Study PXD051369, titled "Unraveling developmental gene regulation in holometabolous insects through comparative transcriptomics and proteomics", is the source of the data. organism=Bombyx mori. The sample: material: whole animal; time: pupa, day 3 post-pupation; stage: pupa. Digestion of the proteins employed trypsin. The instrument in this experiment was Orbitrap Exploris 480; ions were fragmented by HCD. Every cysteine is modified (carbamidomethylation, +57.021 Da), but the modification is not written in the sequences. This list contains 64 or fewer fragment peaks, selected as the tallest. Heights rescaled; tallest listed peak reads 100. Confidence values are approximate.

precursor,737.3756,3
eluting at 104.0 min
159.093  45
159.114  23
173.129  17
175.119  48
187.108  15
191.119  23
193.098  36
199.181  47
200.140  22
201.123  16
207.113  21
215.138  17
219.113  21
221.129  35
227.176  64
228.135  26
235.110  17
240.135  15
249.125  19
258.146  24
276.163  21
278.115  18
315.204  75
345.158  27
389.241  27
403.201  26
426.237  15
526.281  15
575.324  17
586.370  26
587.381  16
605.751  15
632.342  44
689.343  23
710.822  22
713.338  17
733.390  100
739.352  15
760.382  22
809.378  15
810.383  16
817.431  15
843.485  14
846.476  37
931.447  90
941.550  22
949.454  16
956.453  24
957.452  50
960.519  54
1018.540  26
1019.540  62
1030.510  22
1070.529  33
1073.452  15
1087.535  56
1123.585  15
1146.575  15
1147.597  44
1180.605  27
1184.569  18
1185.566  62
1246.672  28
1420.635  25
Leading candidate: FAIGHYAGNVGYNITGWLEK
Probability correct: 99%
Formula: C104H148N26O28
Calculated monoisotopic mass: 2209.0956 Da
Matched intensity: 36%
Cleavages seen: 13 of 19
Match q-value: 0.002
Specificity: one end was not made by the enzyme
Explained peaks: [(159.093, "immonium W"), (191.119, "a2"), (219.113, "b2"), (258.146, "y2-H2O"), (345.158, "int. TGW"), (389.241, "y3"), (526.281, "b5"), (575.324, "y4"), (632.342, "y5"), (689.343, "b6"), (733.390, "y6"), (760.382, "b7"), (846.476, "y7"), (931.447, "b9"), (960.519, "y8"), (1030.510, "b10"), (1087.535, "b11"), (1123.585, "y9"), (1180.605, "y10")]